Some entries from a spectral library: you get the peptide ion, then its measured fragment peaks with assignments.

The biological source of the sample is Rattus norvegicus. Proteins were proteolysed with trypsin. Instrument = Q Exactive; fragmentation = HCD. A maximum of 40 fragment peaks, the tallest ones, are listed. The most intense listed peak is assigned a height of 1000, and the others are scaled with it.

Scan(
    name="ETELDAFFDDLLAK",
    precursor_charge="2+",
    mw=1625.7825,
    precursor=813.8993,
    mz=[140.070, 159.091, 185.092, 195.076, 197.128, 201.123, 203.102, 213.086, 215.139, 218.149, 229.118, 231.097, 324.118, 331.233, 340.150, 342.129, 358.160, 360.140, 378.128, 444.315, 455.214, 491.213, 525.195, 559.345, 570.238, 641.280, 674.375, 700.370, 711.261, 801.421, 821.438, 824.349, 892.540, 938.478, 968.506, 1005.627, 1037.556, 1039.542, 1154.572, 1267.654],
    intensity=[227, 425, 280, 468, 187, 181, 254, 683, 164, 278, 238, 331, 441, 389, 235, 1000, 185, 335, 293, 340, 191, 201, 202, 327, 314, 173, 355, 180, 166, 283, 806, 237, 267, 506, 869, 238, 169, 697, 955, 324],
    ion=["", "", "", "", "", "y2-NH3", "a2", "b2-H2O", "", "y2", "internal-LD", "b2", "", "y3", "internal-ELD-H2O", "b3-H2O", "internal-ELD", "b3", "internal-FDD", "y4", "b4-H2O", "internal-FDDL", "internal-FFDD", "y5", "b5-H2O", "b6-H2O", "y6", "", "", "", "y7", "", "", "", "y8", "", "", "y9", "y10", "y11"]
)
Estimated confidence: very strong, 99%

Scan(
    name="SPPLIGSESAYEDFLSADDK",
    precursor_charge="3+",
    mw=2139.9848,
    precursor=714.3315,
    mz=[147.113, 157.097, 185.092, 201.123, 211.144, 235.108, 262.139, 265.117, 282.145, 293.113, 308.196, 317.124, 377.166, 395.228, 408.140, 421.280, 448.203, 508.314, 535.235, 544.278, 565.335, 611.277, 613.330, 648.318, 712.360, 741.424, 754.414, 781.409, 795.384, 825.448, 850.429, 868.437, 910.413, 921.465, 927.456, 939.479, 1021.444, 1039.455, 1202.517, 1346.601],
    intensity=[188, 229, 172, 127, 112, 149, 435, 139, 171, 136, 113, 135, 222, 280, 148, 198, 326, 378, 1000, 222, 128, 180, 480, 587, 111, 158, 119, 237, 366, 115, 289, 160, 670, 283, 309, 366, 148, 461, 246, 133],
    ion=["y1", "a2", "b2", "internal-LS", "internal-PL", "internal-AY", "y2", "internal-YE-CO", "b3", "internal-YE", "internal-PPL", "", "y3", "b4", "internal-YED", "internal-PPLI", "y4", "b5", "y5", "", "b6", "", "", "y6", "", "", "", "b8", "y7", "", "b9-H2O", "b9", "y8", "b10-H2O", "", "b10", "y9-H2O", "y9", "y10", "b13"]
)
Estimated confidence: strong, 90%

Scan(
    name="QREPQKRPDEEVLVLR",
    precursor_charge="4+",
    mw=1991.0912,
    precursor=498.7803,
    mz=[147.113, 175.119, 185.164, 187.107, 213.160, 235.075, 271.175, 288.202, 331.196, 339.677, 386.214, 387.270, 407.736, 411.195, 414.209, 455.900, 462.290, 465.232, 468.214, 559.295, 559.790, 568.300, 599.423, 624.310, 632.821, 674.836, 680.324, 683.345, 688.335, 688.835, 697.342, 699.378, 724.366, 732.878, 738.368, 746.878, 763.451, 780.385, 781.382, 803.916],
    intensity=[96, 262, 162, 89, 102, 58, 108, 336, 169, 59, 60, 800, 76, 78, 102, 96, 59, 120, 63, 73, 125, 295, 222, 131, 254, 134, 59, 274, 157, 313, 1000, 84, 77, 239, 78, 268, 71, 74, 78, 58],
    ion=["", "y1", "internal-VL-CO", "", "internal-VL", "", "y2-NH3", "y2", "", "", "a3", "y3", "", "", "b3", "", "", "b11 3+", "", "b9-H2O 2+", "b9-NH3 2+", "b9 2+", "y5", "b10-NH3 2+", "b10 2+", "", "", "", "b11-H2O 2+", "b11-NH3 2+", "b11 2+", "", "", "", "b12-NH3 2+", "b12 2+", "", "", "", ""]
)
Estimated confidence: very strong, 99%

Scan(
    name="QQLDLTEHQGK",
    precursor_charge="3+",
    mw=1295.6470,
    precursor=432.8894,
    mz=[147.113, 157.097, 187.144, 197.129, 201.123, 204.134, 210.950, 212.103, 229.117, 235.129, 239.114, 240.098, 249.098, 266.124, 308.160, 314.181, 315.163, 332.194, 350.176, 352.197, 389.198, 406.716, 424.223, 427.219, 462.233, 464.230, 467.225, 469.253, 472.748, 520.771, 521.274, 580.303, 598.295, 609.301, 663.344, 680.335, 682.329, 699.342, 812.422, 927.454],
    intensity=[181, 183, 412, 206, 749, 228, 233, 237, 249, 206, 398, 578, 165, 335, 278, 250, 301, 381, 391, 181, 176, 372, 212, 164, 202, 519, 1000, 734, 244, 183, 209, 501, 655, 375, 231, 429, 215, 968, 168, 212],
    ion=["y1", "", "", "", "internal-LD-CO", "y2", "", "", "internal-LD", "y4 2+", "b2-H2O", "b2-NH3", "", "internal-HQ", "", "y3-H2O", "y3-NH3", "y3", "y6 2+", "b3-H2O", "", "y7 2+", "", "precursor-NH3 3+", "", "y8 2+", "b4-H2O", "y4", "", "y9 2+", "y9 2+ 13C", "b5-H2O", "y5", "", "", "", "", "y6", "y7", "y8"]
)
Estimated confidence: very strong, 99%

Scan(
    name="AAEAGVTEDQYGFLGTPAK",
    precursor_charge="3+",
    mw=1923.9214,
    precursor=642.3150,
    mz=[143.081, 147.113, 157.133, 159.113, 169.097, 177.101, 201.086, 203.102, 218.150, 231.097, 244.092, 272.124, 311.170, 315.202, 338.144, 346.125, 400.179, 410.204, 416.249, 440.212, 454.231, 455.260, 471.256, 473.272, 474.183, 499.251, 568.344, 586.355, 733.424, 770.441, 772.432, 790.445, 834.425, 861.396, 947.514, 953.506, 954.527, 972.432, 1064.524, 1196.593],
    intensity=[294, 178, 125, 106, 70, 71, 113, 100, 113, 158, 96, 193, 83, 1000, 126, 151, 149, 72, 125, 68, 71, 252, 99, 507, 98, 195, 65, 429, 236, 95, 136, 706, 90, 73, 105, 337, 133, 78, 86, 112],
    ion=["b2", "y1", "", "", "internal-PA", "", "internal-AE", "internal-TE-CO", "y2", "internal-TE", "internal-DQ", "b3", "", "y3", "", "internal-TED", "b5", "", "y4", "", "", "y5-H2O", "a6", "y5", "internal-TEDQ", "b6", "y6-H2O", "y6", "y7", "", "y8-H2O", "y8", "", "", "", "y9", "", "b10", "", "y11"]
)
Estimated confidence: very strong, 99%

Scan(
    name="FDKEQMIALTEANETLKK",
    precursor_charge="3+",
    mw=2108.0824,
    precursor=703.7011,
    mz=[147.112, 159.091, 200.139, 231.097, 275.207, 303.100, 352.174, 374.138, 487.223, 489.337, 490.255, 502.231, 517.278, 590.220, 648.295, 686.358, 706.321, 732.425, 750.377, 779.339, 784.359, 803.462, 835.368, 837.406, 850.380, 892.425, 903.428, 931.428, 932.511, 948.452, 952.441, 963.458, 1030.498, 1033.552, 1051.504, 1077.514, 1146.639, 1159.545, 1179.564, 1217.667],
    intensity=[190, 315, 266, 142, 126, 181, 116, 544, 198, 197, 117, 118, 140, 190, 187, 127, 218, 302, 150, 625, 388, 618, 284, 259, 223, 277, 177, 466, 525, 221, 253, 573, 128, 1000, 168, 172, 326, 222, 118, 431],
    ion=["y1", "", "", "internal-TE", "y2", "", "", "", "", "y4", "", "b4-H2O", "y9 2+", "", "b5", "", "", "y6", "", "b6", "", "y7", "", "", "", "b7", "", "", "y8", "", "", "b8", "", "y9", "", "", "y10", "", "", "y11"]
)
Estimated confidence: very strong, 99%